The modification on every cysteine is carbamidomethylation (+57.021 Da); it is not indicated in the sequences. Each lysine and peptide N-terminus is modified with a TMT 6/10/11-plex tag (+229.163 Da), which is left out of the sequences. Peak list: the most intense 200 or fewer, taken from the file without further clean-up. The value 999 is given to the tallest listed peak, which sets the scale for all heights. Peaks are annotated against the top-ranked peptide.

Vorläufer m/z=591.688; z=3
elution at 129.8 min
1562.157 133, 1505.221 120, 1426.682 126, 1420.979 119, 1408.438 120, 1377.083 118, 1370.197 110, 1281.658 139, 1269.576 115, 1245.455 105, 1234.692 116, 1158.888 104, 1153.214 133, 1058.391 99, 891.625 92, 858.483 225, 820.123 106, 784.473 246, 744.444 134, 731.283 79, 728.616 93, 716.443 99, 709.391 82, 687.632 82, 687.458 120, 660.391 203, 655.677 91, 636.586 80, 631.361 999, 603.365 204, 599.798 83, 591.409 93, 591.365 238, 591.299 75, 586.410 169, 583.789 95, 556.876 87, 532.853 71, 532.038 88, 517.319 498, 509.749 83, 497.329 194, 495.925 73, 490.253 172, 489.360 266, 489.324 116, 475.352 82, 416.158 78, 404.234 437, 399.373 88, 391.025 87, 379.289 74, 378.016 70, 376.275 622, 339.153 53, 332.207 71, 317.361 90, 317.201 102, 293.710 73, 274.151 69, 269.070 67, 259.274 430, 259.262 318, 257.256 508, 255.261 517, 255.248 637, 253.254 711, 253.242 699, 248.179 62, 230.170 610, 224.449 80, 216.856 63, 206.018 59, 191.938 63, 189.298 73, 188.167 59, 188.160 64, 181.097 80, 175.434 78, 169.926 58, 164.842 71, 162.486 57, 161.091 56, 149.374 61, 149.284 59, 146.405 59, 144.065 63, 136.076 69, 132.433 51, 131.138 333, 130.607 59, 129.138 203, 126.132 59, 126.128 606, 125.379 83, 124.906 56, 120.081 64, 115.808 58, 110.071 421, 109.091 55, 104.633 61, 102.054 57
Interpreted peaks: y1 at 376.275, y2 at 489.360, y3 at 586.410, y3 2+ at 293.710, y4 at 687.458, b1 at 317.201, b2 at 404.234, b3 at 517.319, b4 at 631.361, b5 at 744.444, b6 at 858.483, y5-H2O at 784.473, a3 at 489.324, a4 at 603.365, whole tag at 230.170, reporter ion at 126.128, reporter ion at 126.132, reporter ion at 129.138, reporter ion at 131.138
Proposed peptide: SSININLDTPIK - confident, 99%
Chemical formula: C73[13C]8H139N17[15N]2O24
Calculated monoisotopic mass: 1772.0449 Da
Bonds covered: 10 of 11
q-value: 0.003
Neutral mass: 1772.042 Da
Peptide ends: one end was not made by the enzyme
Residues whose order the peaks leave open: L7-D8

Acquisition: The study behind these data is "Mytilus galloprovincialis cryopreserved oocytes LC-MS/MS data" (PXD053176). The biological source of the sample is Mytilus galloprovincialis. Conditions of this sample: material: oocytes; multiplexed conditions: seawater control, DMSO 1.5 M, ethylene glycol 1.5 M, each cryoprotectant with flash freezing or monitored slow freezing; fraction: 6. The proteins had been digested by trypsin. Instrument = LTQ Orbitrap Elite.